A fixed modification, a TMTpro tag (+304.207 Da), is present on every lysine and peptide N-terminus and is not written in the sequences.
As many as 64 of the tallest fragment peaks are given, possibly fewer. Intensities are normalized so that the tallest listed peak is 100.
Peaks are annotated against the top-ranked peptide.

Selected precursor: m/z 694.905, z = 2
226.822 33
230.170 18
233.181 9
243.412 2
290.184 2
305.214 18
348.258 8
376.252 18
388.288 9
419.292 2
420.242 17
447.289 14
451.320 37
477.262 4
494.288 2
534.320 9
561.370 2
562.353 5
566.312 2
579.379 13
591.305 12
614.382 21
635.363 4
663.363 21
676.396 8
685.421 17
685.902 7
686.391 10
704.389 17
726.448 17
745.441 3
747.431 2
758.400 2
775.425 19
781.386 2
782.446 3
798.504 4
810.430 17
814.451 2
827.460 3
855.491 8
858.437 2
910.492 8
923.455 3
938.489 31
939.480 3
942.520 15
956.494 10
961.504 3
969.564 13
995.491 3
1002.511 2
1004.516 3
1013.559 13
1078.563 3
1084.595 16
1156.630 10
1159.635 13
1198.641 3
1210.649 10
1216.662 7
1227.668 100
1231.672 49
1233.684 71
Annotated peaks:
451.320	y1
579.379	y2
726.448	y3
855.491	y4
942.520	y5
1013.559	y6
376.252	b1
447.289	b2
534.320	b3
663.363	b4
810.430	b5
938.489	b6
561.370	y2-H2O
562.353	y2-NH3
348.258	a1
419.292	a2
910.492	a6
685.902	prec-H2O²⁺
686.391	prec-NH3²⁺
305.214	cleaved tag
Assignment: AASEFQK, almost certain, 99%
Intensity explained: 34%; Backbone bonds with an ion: 6 of 6; Protein's organism: Bdellovibrio bacteriovorus; Neutral mass: 1387.795 Da

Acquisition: The digestion used trypsin. MS/MS acquired on Orbitrap Fusion Lumos.